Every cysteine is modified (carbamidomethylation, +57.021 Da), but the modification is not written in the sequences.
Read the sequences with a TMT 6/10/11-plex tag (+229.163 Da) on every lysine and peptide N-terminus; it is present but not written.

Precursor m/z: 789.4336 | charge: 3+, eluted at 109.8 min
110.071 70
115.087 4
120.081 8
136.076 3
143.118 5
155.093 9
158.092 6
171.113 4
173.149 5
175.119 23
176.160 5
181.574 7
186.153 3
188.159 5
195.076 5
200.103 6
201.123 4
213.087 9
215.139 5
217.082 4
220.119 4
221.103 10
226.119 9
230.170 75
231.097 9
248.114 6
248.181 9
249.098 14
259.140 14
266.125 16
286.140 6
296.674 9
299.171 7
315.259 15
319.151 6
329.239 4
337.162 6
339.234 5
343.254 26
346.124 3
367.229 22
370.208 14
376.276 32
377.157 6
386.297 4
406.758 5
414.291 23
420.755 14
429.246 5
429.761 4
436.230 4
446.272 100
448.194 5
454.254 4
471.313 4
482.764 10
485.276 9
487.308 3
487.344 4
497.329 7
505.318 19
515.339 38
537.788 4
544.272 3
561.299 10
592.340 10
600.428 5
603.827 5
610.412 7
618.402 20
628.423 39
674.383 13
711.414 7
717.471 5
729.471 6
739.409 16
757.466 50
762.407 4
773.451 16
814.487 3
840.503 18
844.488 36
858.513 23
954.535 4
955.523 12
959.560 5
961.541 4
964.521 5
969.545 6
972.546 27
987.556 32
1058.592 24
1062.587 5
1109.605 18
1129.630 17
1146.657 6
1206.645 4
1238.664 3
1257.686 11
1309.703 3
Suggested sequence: LATLETEAAQHQAVIDGLTR, high
Formula: C99[13C]4H173N28[15N]O34 | Precursor error: -0.6 ppm | Share of listed intensity explained: 69% | Backbone bonds with an ion: 17 of 19 | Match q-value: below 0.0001 | Protein: Protein phosphatase 1 regulatory subunit 21 (Ppp1r21, Q3TDD9) | Residues: 144-163 | Species: Mus musculus | Observed mass: 2365.279 Da
Peak annotations:
- 175.119: y1
- 446.272: y4
- 561.299: y5
- 674.383: y6
- 773.451: y7
- 844.488: y8
- 972.546: y9
- 1109.605: y10
- 343.254: b1
- 414.291: b2
- 515.339: b3
- 628.423: b4
- 757.466: b5
- 858.513: b6
- 987.556: b7
- 1058.592: b8
- 1129.630: b9
- 1257.686: b10
- 158.092: y1-NH3
- 259.140: y2-NH3
- 429.246: y4-NH3
- 544.272: y5-NH3
- 954.535: y9-H2O
- 955.523: y9-NH3
- 497.329: b3-H2O
- 610.412: b4-H2O
- 840.503: b6-H2O
- 969.545: b7-H2O
- 315.259: a1
- 386.297: a2
- 487.344: a3
- 600.428: a4
- 729.471: a5
- 959.560: a7
- 143.118: internal AV-CO
- 171.113: internal AV
- 200.103: internal AQ
- 213.087: internal ET-H2O
- 215.139: internal TL
- 231.097: internal ET
- 266.125: internal QH
- 286.140: internal IDG
- 299.171: internal QAV
- 337.162: internal AQH
- 436.230: internal HQAV
- 110.071: immonium H
- 230.170: tag ion
Likely co-fragmented peptide: HPQFPAGLEVTDEVLEK [z=3] - y1 376.276, y2 505.318, b3 592.340, y3 618.402, y4 717.471, b4 739.409, y6 961.541, b7 964.521, y7 1062.587, b9 1206.645

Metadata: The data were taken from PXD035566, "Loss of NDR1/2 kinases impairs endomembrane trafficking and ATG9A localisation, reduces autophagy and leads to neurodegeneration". The sample was taken from Mus musculus. Enzymatic digestion was performed using trypsin. Mass spectrometer Orbitrap Eclipse, fragmentation HCD.